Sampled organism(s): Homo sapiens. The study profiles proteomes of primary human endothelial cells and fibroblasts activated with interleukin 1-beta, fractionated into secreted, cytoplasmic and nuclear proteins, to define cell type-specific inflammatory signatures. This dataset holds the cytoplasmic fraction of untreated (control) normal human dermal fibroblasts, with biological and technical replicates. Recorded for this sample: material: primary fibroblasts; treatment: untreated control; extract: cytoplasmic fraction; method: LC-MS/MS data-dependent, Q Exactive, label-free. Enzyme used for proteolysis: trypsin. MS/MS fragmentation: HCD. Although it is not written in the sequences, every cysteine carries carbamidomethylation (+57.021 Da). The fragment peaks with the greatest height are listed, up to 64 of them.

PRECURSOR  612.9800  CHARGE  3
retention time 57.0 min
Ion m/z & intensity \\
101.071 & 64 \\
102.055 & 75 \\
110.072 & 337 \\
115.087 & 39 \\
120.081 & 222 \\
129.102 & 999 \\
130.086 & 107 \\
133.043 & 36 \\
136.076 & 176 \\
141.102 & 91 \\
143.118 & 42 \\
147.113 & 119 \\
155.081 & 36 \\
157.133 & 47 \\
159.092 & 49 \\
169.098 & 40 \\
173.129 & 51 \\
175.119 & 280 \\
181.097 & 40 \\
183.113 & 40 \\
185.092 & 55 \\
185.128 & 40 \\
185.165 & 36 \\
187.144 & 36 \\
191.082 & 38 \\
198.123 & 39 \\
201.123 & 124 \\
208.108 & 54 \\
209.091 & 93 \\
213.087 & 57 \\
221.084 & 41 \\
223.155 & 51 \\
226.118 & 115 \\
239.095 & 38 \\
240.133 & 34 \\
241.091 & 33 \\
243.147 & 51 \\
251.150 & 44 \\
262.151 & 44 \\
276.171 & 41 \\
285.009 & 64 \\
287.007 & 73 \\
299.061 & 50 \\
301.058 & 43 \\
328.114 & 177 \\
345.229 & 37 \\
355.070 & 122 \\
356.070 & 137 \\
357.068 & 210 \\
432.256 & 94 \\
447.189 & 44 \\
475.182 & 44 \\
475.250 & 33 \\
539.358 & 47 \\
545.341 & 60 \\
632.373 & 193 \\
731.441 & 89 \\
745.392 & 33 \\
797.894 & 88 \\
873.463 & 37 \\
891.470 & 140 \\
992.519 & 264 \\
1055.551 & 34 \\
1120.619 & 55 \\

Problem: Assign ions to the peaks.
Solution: y1 (175.119), y2 (262.151), y4 (432.256), y5 (545.341), y6 (632.373), y7 (731.441), y8 (891.470), y9 (992.519), y10 (1120.619), y14++ (797.894), b2 (243.147), y8-H2O (873.463), b2-NH3 (226.118), internal-PDD (328.114), internal-PDDF (475.182), imm F (120.081), imm C(cam) (133.043)

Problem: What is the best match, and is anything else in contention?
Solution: KNPDDFKTCVSLAVSR [almost certain]

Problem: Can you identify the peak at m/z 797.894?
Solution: Ion: y14++. m/z: 797.894. Corresponds to the last 14 residues (PDDFKTCVSLAVSR), charge 2+.

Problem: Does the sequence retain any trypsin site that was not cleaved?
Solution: 2 in total, after K1 and K7.

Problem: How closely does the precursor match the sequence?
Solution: The m/z calculates to 612.9806, so the error is -1.0 ppm.